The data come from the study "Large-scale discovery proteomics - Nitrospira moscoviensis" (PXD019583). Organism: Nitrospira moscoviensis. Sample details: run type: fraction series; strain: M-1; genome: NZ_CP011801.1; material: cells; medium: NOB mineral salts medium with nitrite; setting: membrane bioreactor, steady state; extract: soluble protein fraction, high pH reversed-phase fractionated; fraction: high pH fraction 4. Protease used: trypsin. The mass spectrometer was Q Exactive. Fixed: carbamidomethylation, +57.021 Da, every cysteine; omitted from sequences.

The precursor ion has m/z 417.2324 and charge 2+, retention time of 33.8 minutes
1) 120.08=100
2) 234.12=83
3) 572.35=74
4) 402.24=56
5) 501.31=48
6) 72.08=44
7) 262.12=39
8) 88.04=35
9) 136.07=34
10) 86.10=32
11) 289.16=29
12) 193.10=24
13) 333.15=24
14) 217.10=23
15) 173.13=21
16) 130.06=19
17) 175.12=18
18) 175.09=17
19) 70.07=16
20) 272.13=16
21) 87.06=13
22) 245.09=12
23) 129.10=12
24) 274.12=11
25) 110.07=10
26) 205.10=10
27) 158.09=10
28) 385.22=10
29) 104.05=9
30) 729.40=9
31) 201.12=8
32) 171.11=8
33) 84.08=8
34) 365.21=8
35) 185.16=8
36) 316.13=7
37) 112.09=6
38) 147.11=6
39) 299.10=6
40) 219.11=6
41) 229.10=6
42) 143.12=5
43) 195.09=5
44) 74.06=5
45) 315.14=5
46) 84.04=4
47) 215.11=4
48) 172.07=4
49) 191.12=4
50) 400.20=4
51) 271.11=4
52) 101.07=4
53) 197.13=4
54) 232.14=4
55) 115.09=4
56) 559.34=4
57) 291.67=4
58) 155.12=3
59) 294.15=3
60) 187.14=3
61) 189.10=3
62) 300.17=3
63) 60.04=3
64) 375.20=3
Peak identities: {"120.08": "immonium F", "234.12": "a2", "572.35": "y6", "402.24": "y4", "501.31": "y5", "72.08": "immonium V", "262.12": "b2", "86.10": "immonium L/I", "289.16": "y3", "333.15": "b3", "175.12": "y1", "272.13": "y3-NH3", "87.06": "a1", "245.09": "b2-NH3", "158.09": "y1-NH3", "385.22": "y4-NH3", "171.11": "int(AV)", "316.13": "b3-NH3", "112.09": "immonium R-NH3", "219.11": "int(FA)", "143.12": "int(AV-CO)", "315.14": "b3-H2O", "215.11": "y2-NH3", "191.12": "int(FA-CO)", "232.14": "y2"}
Assignment: NFAVIGGR
Probability correct: 99%
Elemental formula: C37H60N12O10 | Calculated mass: 832.4555 Da | Precursor error: -6.3 ppm | Stretches of unproven order: N1-F2